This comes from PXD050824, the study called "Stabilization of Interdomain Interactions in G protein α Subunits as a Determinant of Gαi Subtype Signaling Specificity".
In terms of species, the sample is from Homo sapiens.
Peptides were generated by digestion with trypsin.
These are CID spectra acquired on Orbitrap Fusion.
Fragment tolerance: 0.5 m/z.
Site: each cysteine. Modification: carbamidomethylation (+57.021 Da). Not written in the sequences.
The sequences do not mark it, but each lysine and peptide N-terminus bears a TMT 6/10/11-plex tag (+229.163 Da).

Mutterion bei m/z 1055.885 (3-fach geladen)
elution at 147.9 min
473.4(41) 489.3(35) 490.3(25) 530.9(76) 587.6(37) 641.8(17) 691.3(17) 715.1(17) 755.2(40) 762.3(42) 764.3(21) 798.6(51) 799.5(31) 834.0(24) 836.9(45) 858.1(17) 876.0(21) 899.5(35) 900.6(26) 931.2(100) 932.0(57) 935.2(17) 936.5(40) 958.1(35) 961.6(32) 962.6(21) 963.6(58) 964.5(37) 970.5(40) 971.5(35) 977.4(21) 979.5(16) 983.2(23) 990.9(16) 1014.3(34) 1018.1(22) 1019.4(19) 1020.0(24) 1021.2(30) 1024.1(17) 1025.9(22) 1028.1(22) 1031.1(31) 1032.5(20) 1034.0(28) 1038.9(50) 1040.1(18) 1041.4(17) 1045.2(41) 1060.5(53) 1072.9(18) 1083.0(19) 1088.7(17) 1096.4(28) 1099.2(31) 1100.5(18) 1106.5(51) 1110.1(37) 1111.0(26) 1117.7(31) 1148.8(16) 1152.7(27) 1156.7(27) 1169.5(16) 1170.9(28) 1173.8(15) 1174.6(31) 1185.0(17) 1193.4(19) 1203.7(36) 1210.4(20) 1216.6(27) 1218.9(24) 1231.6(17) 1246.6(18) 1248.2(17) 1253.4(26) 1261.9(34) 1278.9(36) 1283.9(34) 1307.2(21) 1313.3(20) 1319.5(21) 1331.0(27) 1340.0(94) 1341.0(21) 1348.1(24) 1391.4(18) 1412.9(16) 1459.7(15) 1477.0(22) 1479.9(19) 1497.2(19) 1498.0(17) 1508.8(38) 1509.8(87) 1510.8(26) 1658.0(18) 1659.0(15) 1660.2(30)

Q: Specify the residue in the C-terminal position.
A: R, that is, arginine.

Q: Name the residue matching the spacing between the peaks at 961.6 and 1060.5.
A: The interval measures 98.9 and matches valine (V), residue mass 99.1.

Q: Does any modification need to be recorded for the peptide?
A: No, none to report.

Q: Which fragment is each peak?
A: y_4 489.3; y_6 691.3; y_7 762.3; y_8 899.5; y_9 970.5; y_11 1169.5; y_14 1508.8; y_14++ 755.2; y_21++ 1185.0; b_5 798.6; b_6 961.6; b_7 1060.5; b_8 1173.8; b_12 1658.0; b_8-NH3 1156.7; b_5 13C 799.5; b_6 13C 962.6; b_12 13C 1659.0

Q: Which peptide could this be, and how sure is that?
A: VQLLDYVISSFYPEIQAAHASDSVQR
P(correct): 99%
Other possibilities: -

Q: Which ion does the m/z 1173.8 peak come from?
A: mz=1173.8; ion=b_8; description=the first 8 residues (VQLLDYVI), charge 1+

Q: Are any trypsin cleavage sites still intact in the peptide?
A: Zero missed sites.